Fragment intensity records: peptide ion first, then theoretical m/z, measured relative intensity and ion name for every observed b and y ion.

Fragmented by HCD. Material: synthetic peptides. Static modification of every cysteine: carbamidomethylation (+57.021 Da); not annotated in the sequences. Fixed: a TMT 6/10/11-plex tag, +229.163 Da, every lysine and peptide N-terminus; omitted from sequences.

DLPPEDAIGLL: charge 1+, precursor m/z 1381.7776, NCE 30
    345.197: 25.0 b1
    458.281: 57.0 b2
    555.334: 22.0 b3
    781.429: 17.0 b5
    827.451: 2.0 y8
    896.456: 82.0 b6
    924.504: 100.0 y9
    967.493: 38.0 b7
    1037.588: 11.0 y10
    1080.578: 59.0 b8
    1137.599: 25.0 b9
    1250.683: 45.0 b10

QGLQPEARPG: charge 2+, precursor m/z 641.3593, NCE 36
    173.092: 42.0 y2
    329.193: 5.0 y3
    358.229: 36.0 b1
    400.230: 87.0 y4
    415.250: 18.0 b2
    528.334: 36.0 b3
    529.273: 2.0 y5
    555.317: 87.0 b8++
    603.843: 5.0 b9++
    626.326: 38.0 y6
    656.393: 100.0 b4
    753.446: 2.0 b5
    754.384: 13.0 y7
    867.468: 7.0 y8
    882.488: 50.0 b6
    924.490: 53.0 y9
    953.525: 15.0 b7

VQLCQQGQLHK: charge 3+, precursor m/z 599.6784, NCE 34
    257.171: 67.0 y2++
    313.713: 18.0 y3++
    329.239: 13.0 b1
    376.276: 79.0 y1
    377.742: 3.0 y4++
    406.253: 18.0 y5++
    457.297: 35.0 b2
    470.282: 2.0 y6++
    513.335: 100.0 y2
    534.312: 1.0 y7++
    570.381: 56.0 b3
    614.327: 3.0 y8++
    626.419: 40.0 y3
    670.869: 3.0 y9++
    711.380: 5.0 b10++
    730.412: 36.0 b4
    734.898: 3.0 y10++
    754.477: 6.0 y4
    811.499: 22.0 y5
    858.471: 21.0 b5
    939.557: 2.0 y6
    986.529: 8.0 b6
    1043.551: 12.0 b7
    1171.609: 10.0 b8
    1284.693: 5.0 b9

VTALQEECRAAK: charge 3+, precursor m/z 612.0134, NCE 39
    329.239: 52.0 b1
    337.729: 6.0 y4++
    376.276: 89.0 y1
    417.745: 100.0 y5++
    430.286: 33.0 b2
    447.313: 51.0 y2
    482.266: 34.0 y6++
    501.323: 61.0 b3
    518.350: 63.0 y3
    546.787: 4.0 y7++
    610.816: 8.0 y8++
    614.407: 54.0 b4
    658.845: 19.0 b9++
    667.358: 12.0 y9++
    694.364: 4.0 b10++
    702.877: 15.0 y10++
    729.882: 10.0 b11++
    742.466: 25.0 b5
    753.401: 52.0 y11++
    834.482: 3.0 y5
    871.509: 16.0 b6
    963.524: 2.0 y6
    1000.551: 13.0 b7
    1092.567: 2.0 y7
    1160.582: 3.0 b8
    1220.625: 2.0 y8
    1316.683: 2.0 b9
    1333.710: 2.0 y9
    1505.794: 1.0 y11

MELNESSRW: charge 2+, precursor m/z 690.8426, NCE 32
    205.097: 15.0 y1
    361.211: 41.0 b1
    448.230: 7.0 y3
    490.253: 63.0 b2
    535.262: 56.0 y4
    588.798: 100.0 b8++
    603.337: 39.0 b3
    664.305: 11.0 y5
    717.380: 59.0 b4
    778.348: 25.0 y6
    846.423: 91.0 b5
    891.432: 58.0 y7
    933.455: 50.0 b6
    1020.487: 89.0 b7

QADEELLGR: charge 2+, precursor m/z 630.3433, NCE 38
    175.119: 95.0 y1
    232.140: 26.0 y2
    345.224: 17.0 y3
    358.229: 73.0 b1
    429.266: 22.0 b2
    458.309: 59.0 y4
    544.293: 95.0 b3
    587.351: 36.0 y5
    673.335: 42.0 b4
    716.394: 81.0 y6
    802.378: 100.0 b5
    831.421: 12.0 y7
    902.458: 35.0 y8
    915.462: 52.0 b6
    1028.546: 12.0 b7

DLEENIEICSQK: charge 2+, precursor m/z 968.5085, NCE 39
    345.197: 100.0 b1
    376.276: 33.0 y1
    458.281: 36.0 b2
    504.334: 13.0 y2
    587.324: 52.0 b3
    591.366: 22.0 y3
    716.366: 47.0 b4
    751.397: 24.0 y4
    830.409: 78.0 b5
    864.481: 16.0 y5
    943.493: 22.0 b6
    993.524: 11.0 y6
    1072.536: 39.0 b7
    1106.608: 3.0 y7
    1185.620: 7.0 b8
    1220.651: 3.0 y8

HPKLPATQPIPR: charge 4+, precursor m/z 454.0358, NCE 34
    175.119: 7.0 y1
    184.118: 2.0 b1++
    241.658: 9.0 y4++
    272.172: 29.0 y2
    274.518: 22.0 b3+++
    312.213: 37.0 b4+++
    344.564: 6.0 b5+++
    367.229: 29.0 b1
    368.243: 17.0 b6+++
    385.256: 5.0 y3
    401.925: 8.0 b7+++
    411.274: 36.0 b3++
    444.612: 3.0 b8+++
    467.816: 74.0 b4++
    482.309: 100.0 y4
    516.342: 2.0 b5++
    551.860: 19.0 b6++
    602.384: 10.0 b7++
    610.367: 4.0 y5
    666.414: 3.0 b8++
    711.415: 3.0 y6
    782.452: 1.0 y7
    879.505: 2.0 y8

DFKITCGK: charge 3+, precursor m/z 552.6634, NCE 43
    297.168: 2.0 y3++
    345.197: 100.0 b1
    376.276: 28.0 y1
    425.265: 46.0 b3++
    433.297: 48.0 y2
    481.807: 14.0 b4++
    492.266: 25.0 b2
    532.331: 11.0 b5++
    582.862: 10.0 y6++
    593.328: 50.0 y3
    612.347: 3.0 b6++
    640.857: 4.0 b7++
    656.397: 29.0 y7++
    694.376: 82.0 y4
    807.460: 35.0 y5
    849.523: 9.0 b3

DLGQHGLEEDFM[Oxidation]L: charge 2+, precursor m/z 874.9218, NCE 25
    279.137: 17.0 y2
    345.197: 12.0 b1
    419.224: 6.0 b6++
    426.206: 14.0 y3
    458.281: 2.0 b2
    475.766: 6.0 b7++
    515.303: 4.0 b3
    540.288: 14.0 b8++
    541.233: 3.0 y4
    604.809: 17.0 b9++
    643.361: 16.0 b4
    662.323: 89.0 b10++
    670.275: 3.0 y5
    735.857: 82.0 b11++
    780.420: 24.0 b5
    799.318: 3.0 y6
    809.374: 100.0 b12++
    837.442: 7.0 b6
    912.402: 2.0 y7
    950.526: 14.0 b7
    969.423: 5.0 y8
    1079.568: 11.0 b8
    1106.482: 6.0 y9
    1208.611: 7.0 b9
    1323.638: 13.0 b10
    1404.646: 3.0 y12
    1470.706: 5.0 b11